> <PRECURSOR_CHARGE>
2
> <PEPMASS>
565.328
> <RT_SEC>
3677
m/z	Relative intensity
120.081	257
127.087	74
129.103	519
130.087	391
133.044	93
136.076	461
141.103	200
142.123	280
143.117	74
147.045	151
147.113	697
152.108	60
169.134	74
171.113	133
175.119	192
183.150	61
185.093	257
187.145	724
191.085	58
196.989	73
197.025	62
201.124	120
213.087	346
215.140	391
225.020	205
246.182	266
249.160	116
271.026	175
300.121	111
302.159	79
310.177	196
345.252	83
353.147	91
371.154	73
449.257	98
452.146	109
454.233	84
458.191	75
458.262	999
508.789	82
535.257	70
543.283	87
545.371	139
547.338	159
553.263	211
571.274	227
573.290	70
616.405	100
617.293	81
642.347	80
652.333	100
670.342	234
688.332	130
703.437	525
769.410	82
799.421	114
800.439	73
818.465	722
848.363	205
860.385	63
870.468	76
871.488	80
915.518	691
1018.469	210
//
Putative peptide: ITPDSASLVVK (0.99)
PTMs: none
Formula: C50H88N12O17
Monoisotopic mass: 1128.6390 Da
Intensity explained: 58%
Bonds covered: 9 of 10
Matched peaks: y(1)-H2O = 129.103 | y(1)-NH3 = 130.087 | y(1) = 147.113 | int. PD-CO = 185.093 | a(2) = 187.145 | int. SL = 201.124 | int. PD = 213.087 | b(2) = 215.140 | y(2) = 246.182 | int. PDS = 300.121 | y(3) = 345.252 | y(9)-H2O^2 = 449.257 | int. PDSAS = 458.191 | y(9)^2 = 458.262 | y(10)^2 = 508.789 | y(5) = 545.371 | int. PDSASL = 571.274 | y(6) = 616.405 | y(7) = 703.437 | y(8) = 818.465 | y(9) = 915.518
Apparently also in the isolation window: IGLC(cam)AYSGYK (2+), giving b(2) = 171.113 | y(2) = 310.177 | y(4) = 454.233 | y(5) = 617.293 | y(6) = 688.332 | y(7) = 848.363 | y(9) = 1018.469

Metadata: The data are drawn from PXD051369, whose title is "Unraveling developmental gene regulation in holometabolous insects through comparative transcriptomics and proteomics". The origin of the sample is Bombyx mori. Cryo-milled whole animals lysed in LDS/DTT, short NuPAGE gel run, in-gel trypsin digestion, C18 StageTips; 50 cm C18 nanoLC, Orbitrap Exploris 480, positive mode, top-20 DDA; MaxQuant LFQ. Recorded for this sample: material: whole animal; time: pupa, day 3 post-pupation; stage: pupa. Peptides were produced with trypsin as the protease. Note that the data were acquired on Orbitrap Exploris 480 with HCD fragmentation.